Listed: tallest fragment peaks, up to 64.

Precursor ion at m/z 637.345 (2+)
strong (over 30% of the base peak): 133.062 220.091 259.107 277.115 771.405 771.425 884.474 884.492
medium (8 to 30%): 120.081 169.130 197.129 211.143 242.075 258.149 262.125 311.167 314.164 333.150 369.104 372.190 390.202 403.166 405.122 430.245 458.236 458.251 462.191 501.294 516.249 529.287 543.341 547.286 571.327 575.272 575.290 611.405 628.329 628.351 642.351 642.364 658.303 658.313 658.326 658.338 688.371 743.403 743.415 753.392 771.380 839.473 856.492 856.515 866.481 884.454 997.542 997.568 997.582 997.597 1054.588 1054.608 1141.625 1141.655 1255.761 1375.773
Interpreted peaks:
120.081 imm(F)
133.062 y1
169.130 int PV-CO
197.129 int PV
211.143 b2
220.091 y2
258.149 int IGS
259.107 y3-H2O
277.115 y3
311.167 int PVGG
372.190 y4-H2O
390.202 y4
458.236 int PVGGF
571.327 b6
628.329 prec-H2O++
642.364 b7
743.415 a8
753.392 b8-H2O
771.405 b8
856.492 a9
866.481 b9-H2O
884.492 b9
997.568 b10
1054.588 b11
1141.625 b12
Proposed peptides: {"LPVGGFAELIGSN": "very high, 99%"}
PTMs: none | Formula: C58H92N14O18 | Bonds covered: 8 of 12 | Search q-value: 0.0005 | Protein: NEDD4-like E3 ubiquitin-protein ligase WWP2 (WWP2, O00308) | Taxon: Homo sapiens | Order taken from the database: L1-P2, V3-F6

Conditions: Sample from Homo sapiens. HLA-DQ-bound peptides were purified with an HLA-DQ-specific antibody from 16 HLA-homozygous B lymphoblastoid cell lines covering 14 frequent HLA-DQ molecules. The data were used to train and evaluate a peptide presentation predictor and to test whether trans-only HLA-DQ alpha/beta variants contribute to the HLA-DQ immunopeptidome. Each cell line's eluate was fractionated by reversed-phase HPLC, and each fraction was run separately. No digest: the peptides were measured without adding a protease. Which instrument? TripleTOF 5600.